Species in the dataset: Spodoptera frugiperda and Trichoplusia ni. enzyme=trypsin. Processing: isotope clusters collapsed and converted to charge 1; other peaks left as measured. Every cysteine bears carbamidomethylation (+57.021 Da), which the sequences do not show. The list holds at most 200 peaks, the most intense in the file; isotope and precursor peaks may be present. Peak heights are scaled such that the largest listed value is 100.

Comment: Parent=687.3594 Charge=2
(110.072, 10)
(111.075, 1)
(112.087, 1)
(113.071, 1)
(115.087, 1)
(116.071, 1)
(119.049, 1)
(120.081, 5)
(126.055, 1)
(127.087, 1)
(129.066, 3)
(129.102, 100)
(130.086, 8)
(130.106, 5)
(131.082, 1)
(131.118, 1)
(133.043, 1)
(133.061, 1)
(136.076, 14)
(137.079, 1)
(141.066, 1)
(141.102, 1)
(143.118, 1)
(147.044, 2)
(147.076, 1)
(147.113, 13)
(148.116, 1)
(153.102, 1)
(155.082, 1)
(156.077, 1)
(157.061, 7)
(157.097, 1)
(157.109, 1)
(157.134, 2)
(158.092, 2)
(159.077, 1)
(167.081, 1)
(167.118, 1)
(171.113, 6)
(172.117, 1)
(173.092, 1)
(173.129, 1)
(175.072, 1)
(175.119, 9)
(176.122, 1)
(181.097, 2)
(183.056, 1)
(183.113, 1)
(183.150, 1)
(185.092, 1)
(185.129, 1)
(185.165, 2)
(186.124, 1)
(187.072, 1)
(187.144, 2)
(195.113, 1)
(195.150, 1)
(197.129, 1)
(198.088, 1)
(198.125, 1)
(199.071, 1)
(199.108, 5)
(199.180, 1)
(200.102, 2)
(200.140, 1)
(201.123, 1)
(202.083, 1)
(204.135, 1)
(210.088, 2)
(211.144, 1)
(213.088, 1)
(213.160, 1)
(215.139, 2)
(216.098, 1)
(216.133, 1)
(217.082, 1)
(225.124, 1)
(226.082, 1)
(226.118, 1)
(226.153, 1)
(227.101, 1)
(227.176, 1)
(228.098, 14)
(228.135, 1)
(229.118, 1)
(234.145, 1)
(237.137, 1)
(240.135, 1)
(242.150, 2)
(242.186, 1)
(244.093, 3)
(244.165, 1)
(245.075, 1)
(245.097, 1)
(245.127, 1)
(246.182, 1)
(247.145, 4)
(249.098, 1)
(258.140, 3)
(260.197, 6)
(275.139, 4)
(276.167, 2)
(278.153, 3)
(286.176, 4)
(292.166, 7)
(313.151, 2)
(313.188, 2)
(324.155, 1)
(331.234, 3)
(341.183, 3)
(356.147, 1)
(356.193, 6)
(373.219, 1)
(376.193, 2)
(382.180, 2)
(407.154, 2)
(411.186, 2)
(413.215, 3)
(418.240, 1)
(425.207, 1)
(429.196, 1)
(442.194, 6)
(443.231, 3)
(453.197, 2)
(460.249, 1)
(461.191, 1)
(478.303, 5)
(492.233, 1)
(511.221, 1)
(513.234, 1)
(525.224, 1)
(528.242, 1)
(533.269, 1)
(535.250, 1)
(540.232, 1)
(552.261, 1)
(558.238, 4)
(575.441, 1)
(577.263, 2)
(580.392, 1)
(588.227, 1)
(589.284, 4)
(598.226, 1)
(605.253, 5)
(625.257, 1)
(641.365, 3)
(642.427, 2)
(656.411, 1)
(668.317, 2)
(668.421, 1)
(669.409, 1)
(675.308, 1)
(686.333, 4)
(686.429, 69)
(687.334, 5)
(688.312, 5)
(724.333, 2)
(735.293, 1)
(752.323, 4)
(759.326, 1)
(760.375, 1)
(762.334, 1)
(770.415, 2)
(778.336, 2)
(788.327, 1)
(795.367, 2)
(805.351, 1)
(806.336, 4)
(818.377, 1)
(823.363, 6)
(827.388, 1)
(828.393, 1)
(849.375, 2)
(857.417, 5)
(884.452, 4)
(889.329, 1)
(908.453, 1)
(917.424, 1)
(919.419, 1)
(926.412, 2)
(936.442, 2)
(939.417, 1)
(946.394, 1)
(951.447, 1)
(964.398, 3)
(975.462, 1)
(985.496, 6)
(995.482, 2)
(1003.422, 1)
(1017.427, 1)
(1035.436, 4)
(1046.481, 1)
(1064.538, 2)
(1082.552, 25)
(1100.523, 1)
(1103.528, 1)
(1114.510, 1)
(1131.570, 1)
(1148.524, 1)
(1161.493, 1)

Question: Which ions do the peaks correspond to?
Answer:
147.113 y(1) +K
260.197 y(2) +I
331.234 y(3) +A
478.303 y(4) +F
641.365 y(5) +Y
770.415 y(6) +E
884.452 y(7) +N
985.496 y(8) +T
1082.552 y(9) +P
292.166 b(2) +YK
129.102 y(1)-H2O
130.086 y(1)-NH3
242.186 y(2)-H2O
1064.538 y(9)-H2O
533.269 y(9)-NH3++
275.139 b(2)-NH3
313.151 PTN internal
407.154 NEY internal
442.194 PTNE internal
511.221 EYFA internal
605.253 PTNEY internal
752.323 PTNEYF internal
120.081 imm(F)
136.076 imm(Y)
130.106 y(1)-H2O M+1
137.079 imm(Y) M+1
148.116 y(1) M+1

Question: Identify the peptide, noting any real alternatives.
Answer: YKPTNEYFAIK [very high, 99%]

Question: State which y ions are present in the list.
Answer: y1, y2, y3, y4, y5, y6, y7, y8 and y9.